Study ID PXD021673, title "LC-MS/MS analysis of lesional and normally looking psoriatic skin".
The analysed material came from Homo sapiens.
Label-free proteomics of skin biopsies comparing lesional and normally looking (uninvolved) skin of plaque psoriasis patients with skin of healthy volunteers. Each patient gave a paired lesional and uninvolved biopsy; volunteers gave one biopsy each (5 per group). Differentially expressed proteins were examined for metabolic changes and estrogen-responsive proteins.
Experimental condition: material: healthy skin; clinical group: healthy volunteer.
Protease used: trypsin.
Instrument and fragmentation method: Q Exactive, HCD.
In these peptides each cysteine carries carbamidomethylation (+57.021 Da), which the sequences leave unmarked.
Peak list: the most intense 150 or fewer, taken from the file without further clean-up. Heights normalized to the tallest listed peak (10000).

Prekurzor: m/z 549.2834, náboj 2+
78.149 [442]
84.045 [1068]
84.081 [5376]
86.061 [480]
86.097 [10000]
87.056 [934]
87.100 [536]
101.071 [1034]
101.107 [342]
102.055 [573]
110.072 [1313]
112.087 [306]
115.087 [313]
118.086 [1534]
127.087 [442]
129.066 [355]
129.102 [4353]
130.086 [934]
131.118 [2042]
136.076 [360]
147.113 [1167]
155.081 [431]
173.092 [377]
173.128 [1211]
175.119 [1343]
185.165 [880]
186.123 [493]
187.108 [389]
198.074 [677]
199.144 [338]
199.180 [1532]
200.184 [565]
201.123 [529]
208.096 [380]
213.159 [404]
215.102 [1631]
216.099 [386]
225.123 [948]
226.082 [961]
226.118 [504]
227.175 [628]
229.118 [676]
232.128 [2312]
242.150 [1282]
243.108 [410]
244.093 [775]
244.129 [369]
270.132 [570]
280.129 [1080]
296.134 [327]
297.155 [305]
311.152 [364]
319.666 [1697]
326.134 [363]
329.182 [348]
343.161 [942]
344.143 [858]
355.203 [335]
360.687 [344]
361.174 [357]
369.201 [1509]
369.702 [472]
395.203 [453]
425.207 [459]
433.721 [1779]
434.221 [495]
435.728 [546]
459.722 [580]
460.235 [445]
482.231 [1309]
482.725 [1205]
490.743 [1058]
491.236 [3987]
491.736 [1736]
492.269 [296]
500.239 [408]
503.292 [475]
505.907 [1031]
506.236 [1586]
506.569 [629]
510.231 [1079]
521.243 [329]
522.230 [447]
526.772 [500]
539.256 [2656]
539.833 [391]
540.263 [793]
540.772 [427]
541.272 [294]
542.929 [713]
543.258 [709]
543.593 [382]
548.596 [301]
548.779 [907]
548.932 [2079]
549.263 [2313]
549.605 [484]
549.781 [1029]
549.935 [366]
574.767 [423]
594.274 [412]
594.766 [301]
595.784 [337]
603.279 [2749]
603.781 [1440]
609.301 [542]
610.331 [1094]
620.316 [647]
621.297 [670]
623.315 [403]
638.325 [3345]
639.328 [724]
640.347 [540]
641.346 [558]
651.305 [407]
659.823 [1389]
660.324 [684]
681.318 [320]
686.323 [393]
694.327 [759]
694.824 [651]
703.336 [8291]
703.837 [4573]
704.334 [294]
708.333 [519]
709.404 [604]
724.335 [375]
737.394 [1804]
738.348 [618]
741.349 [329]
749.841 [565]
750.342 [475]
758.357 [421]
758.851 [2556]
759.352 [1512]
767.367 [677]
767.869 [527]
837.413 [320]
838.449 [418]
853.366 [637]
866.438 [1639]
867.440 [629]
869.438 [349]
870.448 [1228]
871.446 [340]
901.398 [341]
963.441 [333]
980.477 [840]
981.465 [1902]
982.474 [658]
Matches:
1. KDGTHVVENV, confident
PTMs: none
Monoisotopic mass: 1096.5513 Da
Precursor error: +0.9 ppm
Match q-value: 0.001
Cleavage: one end was not made by the enzyme
Stretches of unproven order: K1-D2, G3-H5
Assigned peaks: 118.086 = y1 +V | 232.128 = y2 +N | 361.174 = y3 +E | 460.235 = y4 +V | 244.129 = b2 +KD | 539.256 = b5 +GTH | 270.132 = b5++ | 638.325 = b6 +V | 319.666 = b6++ | 737.394 = b7 +V | 369.201 = b7++ | 866.438 = b8 +E | 433.721 = b8++ | 980.477 = b9 +N | 490.743 = b9++ | 215.102 = y2-NH3 | 343.161 = y3-H2O | 344.143 = y3-NH3 | 837.413 = y8-NH3 | 226.118 = b2-H2O | 521.243 = b5-H2O | 522.230 = b5-NH3 | 620.316 = b6-H2O | 621.297 = b6-NH3 | 311.152 = b6-NH3++ | 360.687 = b7-NH3++ | 425.207 = b8-NH3++ | 482.231 = b9-NH3++ | 101.107 = a1 | 610.331 = a6 | 540.772 = precursor-NH3++ | 296.134 = int. GTH | 395.203 = int. GTHV | 84.045 = immonium E-H2O | 84.081 = immonium K-NH3 | 87.056 = immonium N | 102.055 = immonium E | 110.072 = immonium H | 369.702 = b7++ isotope | 434.221 = b8++ isotope | 540.263 = b5 isotope | 541.272 = precursor-NH3++ isotope | 639.328 = b6 isotope | 867.440 = b8 isotope